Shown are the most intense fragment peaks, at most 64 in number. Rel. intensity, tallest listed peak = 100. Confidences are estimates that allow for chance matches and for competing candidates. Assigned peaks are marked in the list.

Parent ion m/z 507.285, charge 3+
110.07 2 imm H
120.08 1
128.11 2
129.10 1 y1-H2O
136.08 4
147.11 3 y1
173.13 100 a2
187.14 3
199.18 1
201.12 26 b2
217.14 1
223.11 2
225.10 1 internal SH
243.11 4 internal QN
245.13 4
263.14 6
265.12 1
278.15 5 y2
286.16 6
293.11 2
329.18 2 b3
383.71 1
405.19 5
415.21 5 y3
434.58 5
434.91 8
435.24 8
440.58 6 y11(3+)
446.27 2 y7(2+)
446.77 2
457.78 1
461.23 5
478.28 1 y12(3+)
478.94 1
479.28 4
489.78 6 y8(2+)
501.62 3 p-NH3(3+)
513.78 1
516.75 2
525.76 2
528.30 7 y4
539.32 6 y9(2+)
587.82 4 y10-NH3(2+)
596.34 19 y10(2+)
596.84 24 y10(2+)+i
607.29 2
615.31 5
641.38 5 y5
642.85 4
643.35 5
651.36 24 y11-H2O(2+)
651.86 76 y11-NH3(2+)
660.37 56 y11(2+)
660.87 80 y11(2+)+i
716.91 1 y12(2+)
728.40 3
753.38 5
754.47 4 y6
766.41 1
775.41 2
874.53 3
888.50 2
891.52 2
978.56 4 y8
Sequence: SIQNVSHLILHMK
Confidence in the match: very strong
Elemental formula: C67H114N20O18S; Monoisotopic mass: 1518.8341 Da; Backbone bonds with an ion: 12 of 12; Protein: Toll-like receptor 2 (TLR2, O60603); Location: 196-208; Measured neutral mass: 1518.833 Da

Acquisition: Sampled organism(s): Homo sapiens. The proteins had been digested by trypsin. Fragmented by HCD.